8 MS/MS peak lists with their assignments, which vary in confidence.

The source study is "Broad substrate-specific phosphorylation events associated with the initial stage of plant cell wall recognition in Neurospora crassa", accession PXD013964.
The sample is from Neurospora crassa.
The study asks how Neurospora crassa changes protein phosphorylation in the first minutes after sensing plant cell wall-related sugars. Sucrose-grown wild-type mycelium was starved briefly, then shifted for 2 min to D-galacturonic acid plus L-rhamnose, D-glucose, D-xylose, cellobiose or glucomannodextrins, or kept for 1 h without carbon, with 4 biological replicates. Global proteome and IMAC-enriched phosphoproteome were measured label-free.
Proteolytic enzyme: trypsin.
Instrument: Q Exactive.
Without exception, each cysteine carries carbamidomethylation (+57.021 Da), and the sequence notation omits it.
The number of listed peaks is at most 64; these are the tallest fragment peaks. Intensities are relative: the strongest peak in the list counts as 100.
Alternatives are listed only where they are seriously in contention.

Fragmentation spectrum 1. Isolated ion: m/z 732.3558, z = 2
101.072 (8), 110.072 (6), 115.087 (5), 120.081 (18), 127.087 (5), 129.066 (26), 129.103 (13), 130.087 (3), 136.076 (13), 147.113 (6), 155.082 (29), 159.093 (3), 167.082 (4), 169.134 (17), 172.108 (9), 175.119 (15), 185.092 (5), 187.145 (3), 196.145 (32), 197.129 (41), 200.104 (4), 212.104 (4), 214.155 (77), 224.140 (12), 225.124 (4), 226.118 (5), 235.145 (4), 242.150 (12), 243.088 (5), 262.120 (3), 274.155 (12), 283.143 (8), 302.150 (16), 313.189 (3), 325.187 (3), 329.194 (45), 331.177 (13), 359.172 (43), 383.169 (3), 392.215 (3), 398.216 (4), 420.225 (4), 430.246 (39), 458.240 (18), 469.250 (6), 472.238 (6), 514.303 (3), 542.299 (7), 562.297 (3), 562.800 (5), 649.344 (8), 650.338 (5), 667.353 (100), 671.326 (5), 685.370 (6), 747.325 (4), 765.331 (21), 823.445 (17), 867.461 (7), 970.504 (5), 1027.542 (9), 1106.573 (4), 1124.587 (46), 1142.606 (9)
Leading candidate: QIPGFGVPTAS(ph)PGR (very high, 99%)
Elemental formula: C62H99N18O21P | Order not shown by the fragments: Q1-I2, P3-V7, P8-S11, P12-G13
Fragment annotation:
101.072 8 a1
110.072 6 none
115.087 5 none
120.081 18 immonium F
127.087 5 int. PG-28
129.066 26 none
129.103 13 none
130.087 3 none
136.076 13 none
147.113 6 none
155.082 29 int. PG
159.093 3 none
167.082 4 none
169.134 17 int. VP-28
172.108 9 none
175.119 15 y1
185.092 5 none
187.145 3 none
196.145 32 none
197.129 41 int. VP
200.104 4 none
212.104 4 none
214.155 77 a2
224.140 12 b2-18
225.124 4 b2-17
226.118 5 none
235.145 4 none
242.150 12 b2
243.088 5 none
262.120 3 int. GFG
274.155 12 none
283.143 8 none
302.150 16 int. PGF
313.189 3 none
325.187 3 none
329.194 45 y3
331.177 13 none
359.172 43 int. PGFG
383.169 3 y7^2
392.215 3 none
398.216 4 y4-98
420.225 4 none
430.246 39 none
458.240 18 int. PGFGV
469.250 6 y5-98
472.238 6 none
514.303 3 none
542.299 7 none
562.297 3 none
562.800 5 y12-98^2
649.344 8 none
650.338 5 none
667.353 100 y7-98
671.326 5 none
685.370 6 none
747.325 4 y7-18
765.331 21 y7
823.445 17 y9-98
867.461 7 none
970.504 5 y10-98
1027.542 9 y11-98
1106.573 4 none
1124.587 46 y12-98
1142.606 9 none

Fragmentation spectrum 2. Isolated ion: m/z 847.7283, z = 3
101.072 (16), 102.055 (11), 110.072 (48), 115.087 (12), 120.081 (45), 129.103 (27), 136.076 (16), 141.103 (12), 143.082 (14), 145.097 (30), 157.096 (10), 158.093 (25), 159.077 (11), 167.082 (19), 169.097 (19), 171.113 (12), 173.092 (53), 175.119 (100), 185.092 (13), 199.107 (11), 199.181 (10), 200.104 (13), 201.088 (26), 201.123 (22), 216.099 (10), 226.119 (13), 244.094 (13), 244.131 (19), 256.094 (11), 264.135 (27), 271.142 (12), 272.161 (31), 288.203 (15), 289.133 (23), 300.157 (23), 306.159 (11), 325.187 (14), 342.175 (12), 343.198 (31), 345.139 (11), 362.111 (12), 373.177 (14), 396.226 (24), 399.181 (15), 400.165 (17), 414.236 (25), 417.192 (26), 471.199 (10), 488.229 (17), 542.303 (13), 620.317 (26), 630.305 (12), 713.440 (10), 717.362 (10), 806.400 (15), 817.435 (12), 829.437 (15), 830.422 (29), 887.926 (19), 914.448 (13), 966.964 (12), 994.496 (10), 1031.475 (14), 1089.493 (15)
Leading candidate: PAS(ph)PPSPPPVGSYHANVWPFSNR (very low, 20%) / PASPPS(ph)PPPVGSYHANVWPFSNR (very low, 15%) / none of these (moderate, 65%)
Fragment annotation (top candidate):
101.072 16 none
102.055 11 none
110.072 48 immonium H
115.087 12 none
120.081 45 immonium F
129.103 27 none
136.076 16 immonium Y
141.103 12 a2
143.082 14 none
145.097 30 none
157.096 10 none
158.093 25 y1-17
159.077 11 none
167.082 19 none
169.097 19 b2
171.113 12 none
173.092 53 none
175.119 100 y1
185.092 13 none
199.107 11 none
199.181 10 none
200.104 13 none
201.088 26 none
201.123 22 none
216.099 10 none
226.119 13 int. VGS-18
244.094 13 none
244.131 19 int. VGS
256.094 11 none
264.135 27 none
271.142 12 none
272.161 31 none
288.203 15 none
289.133 23 none
300.157 23 none
306.159 11 none
325.187 14 none
342.175 12 none
343.198 31 none
345.139 11 none
362.111 12 int. S(ph)PP
373.177 14 none
396.226 24 none
399.181 15 none
400.165 17 none
414.236 25 none
417.192 26 none
471.199 10 none
488.229 17 none
542.303 13 none
620.317 26 y5
630.305 12 none
713.440 10 none
717.362 10 none
806.400 15 y6
817.435 12 none
829.437 15 none
830.422 29 none
887.926 19 none
914.448 13 y16^2
966.964 12 none
994.496 10 none
1031.475 14 none
1089.493 15 none

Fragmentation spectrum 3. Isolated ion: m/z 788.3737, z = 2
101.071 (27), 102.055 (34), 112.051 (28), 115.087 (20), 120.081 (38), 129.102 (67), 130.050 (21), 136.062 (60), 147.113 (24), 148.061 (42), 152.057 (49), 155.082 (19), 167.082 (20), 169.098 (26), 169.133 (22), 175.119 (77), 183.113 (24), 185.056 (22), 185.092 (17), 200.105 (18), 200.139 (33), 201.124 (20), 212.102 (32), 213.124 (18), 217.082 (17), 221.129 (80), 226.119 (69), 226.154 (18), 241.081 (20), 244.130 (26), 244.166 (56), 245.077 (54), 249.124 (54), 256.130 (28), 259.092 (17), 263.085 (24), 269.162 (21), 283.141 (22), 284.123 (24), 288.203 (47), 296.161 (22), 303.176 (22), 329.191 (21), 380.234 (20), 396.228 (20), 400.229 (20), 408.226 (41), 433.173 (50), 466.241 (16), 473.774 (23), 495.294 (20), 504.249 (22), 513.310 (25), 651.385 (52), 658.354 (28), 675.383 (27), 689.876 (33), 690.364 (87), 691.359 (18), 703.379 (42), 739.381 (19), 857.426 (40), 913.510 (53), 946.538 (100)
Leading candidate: TFDS(ph)VPPTPGPGVPK (high, 85%) / none of these (very low, 15%)
Elemental formula: C69H107N16O24P | Order not shown by the fragments: T1-F2, D3-V5, P6-T8, P9-V13
Fragment annotation:
101.071 27 none
102.055 34 none
112.051 28 none
115.087 20 none
120.081 38 immonium F
129.102 67 y1-18
130.050 21 none
136.062 60 none
147.113 24 y1
148.061 42 none
152.057 49 none
155.082 19 none
167.082 20 none
169.098 26 none
169.133 22 none
175.119 77 none
183.113 24 none
185.056 22 none
185.092 17 none
200.105 18 none
200.139 33 none
201.124 20 none
212.102 32 int. GPG
213.124 18 none
217.082 17 none
221.129 80 a2
226.119 69 none
226.154 18 y2-18
241.081 20 none
244.130 26 none
244.166 56 y2
245.077 54 none
249.124 54 b2
256.130 28 int. TPG
259.092 17 none
263.085 24 none
269.162 21 none
283.141 22 none
284.123 24 none
288.203 47 none
296.161 22 int. PPT
303.176 22 none
329.191 21 none
380.234 20 none
396.228 20 none
400.229 20 none
408.226 41 int. PGPGV
433.173 50 b4-98
466.241 16 none
473.774 23 y10^2
495.294 20 none
504.249 22 none
513.310 25 none
651.385 52 y7
658.354 28 none
675.383 27 none
689.876 33 none
690.364 87 none
691.359 18 none
703.379 42 none
739.381 19 none
857.426 40 none
913.510 53 none
946.538 100 y10

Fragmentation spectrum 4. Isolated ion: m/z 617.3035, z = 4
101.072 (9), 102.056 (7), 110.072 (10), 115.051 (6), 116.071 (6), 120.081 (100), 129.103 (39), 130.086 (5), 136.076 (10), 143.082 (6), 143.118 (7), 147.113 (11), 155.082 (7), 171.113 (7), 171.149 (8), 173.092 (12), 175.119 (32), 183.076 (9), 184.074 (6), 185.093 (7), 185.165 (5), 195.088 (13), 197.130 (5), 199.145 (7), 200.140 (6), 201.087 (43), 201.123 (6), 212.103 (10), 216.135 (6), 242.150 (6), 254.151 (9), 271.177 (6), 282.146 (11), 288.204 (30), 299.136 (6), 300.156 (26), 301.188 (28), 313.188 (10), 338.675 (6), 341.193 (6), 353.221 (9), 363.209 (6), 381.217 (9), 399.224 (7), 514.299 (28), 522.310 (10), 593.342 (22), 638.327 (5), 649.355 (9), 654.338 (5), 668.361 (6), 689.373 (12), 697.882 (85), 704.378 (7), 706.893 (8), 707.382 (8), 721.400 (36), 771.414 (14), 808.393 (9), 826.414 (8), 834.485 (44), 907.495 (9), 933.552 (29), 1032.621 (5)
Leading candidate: GGPSKPNSTFPSRFPS(ph)VQPELR picked at isotope +1 (high, 85%) / GGPSKPNSTFPS(ph)RFPSVQPELR picked at isotope +1 (very low, 10%)
Elemental formula: C106H166N31O35P | Order not shown by the fragments: K5-N7, S8-T9, F10-Q18, P19-E20
Fragment annotation (top candidate):
101.072 9 immonium Q
102.056 7 immonium E
110.072 10 none
115.051 6 b2
116.071 6 none
120.081 100 immonium F
129.103 39 none
130.086 5 none
136.076 10 none
143.082 6 none
143.118 7 none
147.113 11 none
155.082 7 none
171.113 7 none
171.149 8 none
173.092 12 none
175.119 32 y1
183.076 9 none
184.074 6 none
185.093 7 none
185.165 5 none
195.088 13 none
197.130 5 none
199.145 7 none
200.140 6 none
201.087 43 none
201.123 6 none
212.103 10 b3
216.135 6 none
242.150 6 none
254.151 9 none
271.177 6 y2-17
282.146 11 none
288.204 30 y2
299.136 6 b4
300.156 26 none
301.188 28 none
313.188 10 int. PSK
338.675 6 none
341.193 6 int. PSR
353.221 9 none
363.209 6 none
381.217 9 none
399.224 7 none
514.299 28 y4
522.310 10 none
593.342 22 none
638.327 5 b7
649.355 9 y11-98^2
654.338 5 none
668.361 6 none
689.373 12 none
697.882 85 y12-98^2
704.378 7 none
706.893 8 none
707.382 8 none
721.400 36 none
771.414 14 y13-98^2
808.393 9 b9-18
826.414 8 b9
834.485 44 none
907.495 9 y8-98
933.552 29 none
1032.621 5 none

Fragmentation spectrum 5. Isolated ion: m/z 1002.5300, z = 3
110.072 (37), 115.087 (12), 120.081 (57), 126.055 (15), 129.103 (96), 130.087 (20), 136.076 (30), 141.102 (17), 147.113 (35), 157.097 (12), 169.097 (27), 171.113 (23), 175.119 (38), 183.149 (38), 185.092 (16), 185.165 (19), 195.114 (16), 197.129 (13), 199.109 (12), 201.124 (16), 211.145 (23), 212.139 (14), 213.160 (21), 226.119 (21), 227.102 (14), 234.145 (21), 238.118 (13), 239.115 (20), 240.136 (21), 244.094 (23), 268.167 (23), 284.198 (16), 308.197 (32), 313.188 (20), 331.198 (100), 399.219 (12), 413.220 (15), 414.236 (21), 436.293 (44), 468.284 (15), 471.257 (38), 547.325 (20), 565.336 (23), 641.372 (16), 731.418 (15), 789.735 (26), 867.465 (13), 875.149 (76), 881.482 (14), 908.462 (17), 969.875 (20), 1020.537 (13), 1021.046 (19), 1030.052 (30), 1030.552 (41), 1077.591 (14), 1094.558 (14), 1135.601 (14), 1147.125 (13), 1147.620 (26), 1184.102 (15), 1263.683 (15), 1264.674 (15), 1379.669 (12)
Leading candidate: LGLPPIKEPVEPERSEPINGLGIGT(ph)PSK picked at isotope +1 (high, 90%)
Elemental formula: C131H219N34O44P | Order not shown by the fragments: L1-G2, P4-T25
Fragment annotation:
110.072 37 none
115.087 12 none
120.081 57 none
126.055 15 none
129.103 96 y1-18
130.087 20 y1-17
136.076 30 none
141.102 17 none
147.113 35 y1
157.097 12 y3-18^2
169.097 27 none
171.113 23 b2
175.119 38 none
183.149 38 none
185.092 16 none
185.165 19 none
195.114 16 none
197.129 13 none
199.109 12 none
201.124 16 none
211.145 23 none
212.139 14 none
213.160 21 none
226.119 21 none
227.102 14 none
234.145 21 y2
238.118 13 none
239.115 20 none
240.136 21 none
244.094 23 none
268.167 23 int. GLP
284.198 16 b3
308.197 32 int. LPP
313.188 20 y3-18
331.198 100 y3
399.219 12 none
413.220 15 none
414.236 21 y4-98
436.293 44 int. PPIK
468.284 15 int. PIKE
471.257 38 y5-98
547.325 20 none
565.336 23 int. PPIKE
641.372 16 none
731.418 15 none
789.735 26 none
867.465 13 y17-98^2
875.149 76 none
881.482 14 none
908.462 17 none
969.875 20 none
1020.537 13 none
1021.046 19 none
1030.052 30 y20-98^2
1030.552 41 y20-98^2 M+1
1077.591 14 none
1094.558 14 y21-98^2
1135.601 14 none
1147.125 13 none
1147.620 26 none
1184.102 15 none
1263.683 15 y24-98^2
1264.674 15 none
1379.669 12 none

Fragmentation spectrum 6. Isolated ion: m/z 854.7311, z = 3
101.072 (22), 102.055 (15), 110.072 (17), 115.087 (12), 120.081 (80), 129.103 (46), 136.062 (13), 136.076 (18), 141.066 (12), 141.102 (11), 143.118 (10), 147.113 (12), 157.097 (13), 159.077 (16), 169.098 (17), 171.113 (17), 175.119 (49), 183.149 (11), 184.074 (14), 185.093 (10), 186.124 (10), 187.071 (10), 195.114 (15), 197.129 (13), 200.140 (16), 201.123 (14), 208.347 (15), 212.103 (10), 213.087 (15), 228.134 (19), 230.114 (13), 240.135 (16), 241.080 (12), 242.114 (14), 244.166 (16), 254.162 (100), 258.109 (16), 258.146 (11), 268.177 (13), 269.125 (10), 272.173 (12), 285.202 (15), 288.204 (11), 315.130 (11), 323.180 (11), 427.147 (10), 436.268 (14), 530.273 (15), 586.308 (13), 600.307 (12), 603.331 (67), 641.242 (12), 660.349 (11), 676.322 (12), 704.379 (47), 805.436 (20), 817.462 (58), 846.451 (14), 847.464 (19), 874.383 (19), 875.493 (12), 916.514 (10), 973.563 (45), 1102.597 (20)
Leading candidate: RPS(ph)LAAS(ph)EVTGTQEGVLTPSMLR picked at isotope +2 (low, 50%) / RPS(ph)LAAS(ph)EVTGTQ(deam)EGVLTPSMLR picked at isotope +1 (low, 40%) / RPS(ph)LAASEVT(ph)GTQEGVLTPSMLR picked at isotope +2 (very low, 5%)
Fragment annotation (top candidate):
101.072 22 immonium Q
102.055 15 immonium E
110.072 17 none
115.087 12 none
120.081 80 none
129.103 46 none
136.062 13 none
136.076 18 none
141.066 12 none
141.102 11 none
143.118 10 none
147.113 12 none
157.097 13 none
159.077 16 none
169.098 17 none
171.113 17 none
175.119 49 y1
183.149 11 none
184.074 14 none
185.093 10 none
186.124 10 none
187.071 10 none
195.114 15 none
197.129 13 none
200.140 16 none
201.123 14 none
208.347 15 none
212.103 10 none
213.087 15 none
228.134 19 none
230.114 13 none
240.135 16 int. VTG-18
241.080 12 none
242.114 14 none
244.166 16 none
254.162 100 b2
258.109 16 none
258.146 11 int. VTG
268.177 13 none
269.125 10 none
272.173 12 none
285.202 15 none
288.204 11 y2
315.130 11 int. QEG
323.180 11 b3-98
427.147 10 none
436.268 14 b4-98
530.273 15 none
586.308 13 y5-17
600.307 12 none
603.331 67 y5
641.242 12 none
660.349 11 none
676.322 12 b6
704.379 47 y6
805.436 20 none
817.462 58 y7
846.451 14 none
847.464 19 none
874.383 19 b8-98
875.493 12 none
916.514 10 none
973.563 45 none
1102.597 20 y10

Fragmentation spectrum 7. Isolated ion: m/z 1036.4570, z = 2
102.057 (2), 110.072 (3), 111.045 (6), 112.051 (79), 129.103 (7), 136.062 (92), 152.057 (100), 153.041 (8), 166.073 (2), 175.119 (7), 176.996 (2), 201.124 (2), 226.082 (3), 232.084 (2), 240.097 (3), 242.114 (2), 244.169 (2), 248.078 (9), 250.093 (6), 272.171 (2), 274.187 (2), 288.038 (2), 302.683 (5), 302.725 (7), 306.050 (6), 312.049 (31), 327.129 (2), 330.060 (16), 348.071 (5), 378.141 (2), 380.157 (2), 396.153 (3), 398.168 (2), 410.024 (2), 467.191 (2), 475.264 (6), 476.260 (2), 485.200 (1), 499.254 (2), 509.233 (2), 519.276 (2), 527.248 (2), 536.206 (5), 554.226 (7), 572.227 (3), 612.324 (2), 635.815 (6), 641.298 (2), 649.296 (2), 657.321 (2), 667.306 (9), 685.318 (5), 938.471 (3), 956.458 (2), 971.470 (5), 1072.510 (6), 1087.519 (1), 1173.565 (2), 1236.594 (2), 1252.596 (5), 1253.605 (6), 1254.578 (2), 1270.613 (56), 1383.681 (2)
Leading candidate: ASTSSS(ph)SIPTTGSSQHSNVR picked at isotope +1 (very low, 20%) / ASTS(ph)SSSIPTTGSSQHSNVR picked at isotope +1 (very low, 20%) / AST(ph)SSSSIPTTGSSQHSNVR picked at isotope +1 (very low, 15%) / ASTSS(ph)SSIPTTGSSQHSNVR picked at isotope +1 (very low, 15%) / none of these (very low, 30%)
Fragment annotation (top candidate):
102.057 2 none
110.072 3 immonium H
111.045 6 none
112.051 79 none
129.103 7 none
136.062 92 none
152.057 100 none
153.041 8 none
166.073 2 none
175.119 7 y1
176.996 2 none
201.124 2 none
226.082 3 none
232.084 2 none
240.097 3 none
242.114 2 b3-18
244.169 2 none
248.078 9 none
250.093 6 none
272.171 2 none
274.187 2 y2
288.038 2 none
302.683 5 none
302.725 7 none
306.050 6 none
312.049 31 none
327.129 2 none
330.060 16 none
348.071 5 none
378.141 2 none
380.157 2 none
396.153 3 none
398.168 2 none
410.024 2 none
467.191 2 none
475.264 6 y4
476.260 2 none
485.200 1 none
499.254 2 none
509.233 2 none
519.276 2 none
527.248 2 none
536.206 5 none
554.226 7 none
572.227 3 none
612.324 2 y5
635.815 6 y12^2
641.298 2 none
649.296 2 none
657.321 2 none
667.306 9 none
685.318 5 none
938.471 3 none
956.458 2 none
971.470 5 y9
1072.510 6 y10
1087.519 1 none
1173.565 2 y11
1236.594 2 none
1252.596 5 y12-18
1253.605 6 y12-17
1254.578 2 none
1270.613 56 y12
1383.681 2 y13

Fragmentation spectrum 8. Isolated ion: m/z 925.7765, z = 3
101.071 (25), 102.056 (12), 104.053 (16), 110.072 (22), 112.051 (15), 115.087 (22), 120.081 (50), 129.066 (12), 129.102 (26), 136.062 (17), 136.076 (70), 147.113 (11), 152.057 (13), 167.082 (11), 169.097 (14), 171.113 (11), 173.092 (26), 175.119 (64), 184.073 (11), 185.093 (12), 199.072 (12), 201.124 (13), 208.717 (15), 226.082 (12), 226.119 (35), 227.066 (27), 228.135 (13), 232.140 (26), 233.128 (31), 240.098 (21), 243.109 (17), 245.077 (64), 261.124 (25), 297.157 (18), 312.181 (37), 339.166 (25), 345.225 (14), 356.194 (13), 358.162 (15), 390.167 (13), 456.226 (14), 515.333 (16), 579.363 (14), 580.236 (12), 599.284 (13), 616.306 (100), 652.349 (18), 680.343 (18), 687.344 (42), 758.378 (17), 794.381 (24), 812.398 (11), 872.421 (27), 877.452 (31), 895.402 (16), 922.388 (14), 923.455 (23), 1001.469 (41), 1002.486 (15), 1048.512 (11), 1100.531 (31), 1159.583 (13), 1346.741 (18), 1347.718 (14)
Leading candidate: TATT(ph)PMLNPQALNQLVENAAPSQER picked at isotope +1 (low, 60%) / TAT(ph)TPMLNPQALNQLVENAAPSQER picked at isotope +1 (very low, 20%) / none of these (very low, 20%)
Fragment annotation (top candidate):
101.071 25 immonium Q
102.056 12 immonium E
104.053 16 immonium M
110.072 22 none
112.051 15 none
115.087 22 none
120.081 50 none
129.066 12 none
129.102 26 none
136.062 17 none
136.076 70 none
147.113 11 none
152.057 13 none
167.082 11 none
169.097 14 none
171.113 11 none
173.092 26 b2
175.119 64 y1
184.073 11 none
185.093 12 none
199.072 12 none
201.124 13 none
208.717 15 none
226.082 12 none
226.119 35 none
227.066 27 none
228.135 13 none
232.140 26 none
233.128 31 none
240.098 21 none
243.109 17 none
245.077 64 none
261.124 25 none
297.157 18 int. PQA
312.181 37 none
339.166 25 none
345.225 14 none
356.194 13 int. LNQ
358.162 15 none
390.167 13 none
456.226 14 int. PMLN
515.333 16 none
579.363 14 none
580.236 12 none
599.284 13 y5-17
616.306 100 y5
652.349 18 none
680.343 18 none
687.344 42 y6
758.378 17 y7
794.381 24 none
812.398 11 b8-98
872.421 27 y8
877.452 31 none
895.402 16 none
922.388 14 none
923.455 23 none
1001.469 41 y9
1002.486 15 none
1048.512 11 none
1100.531 31 y10
1159.583 13 none
1346.741 18 none
1347.718 14 none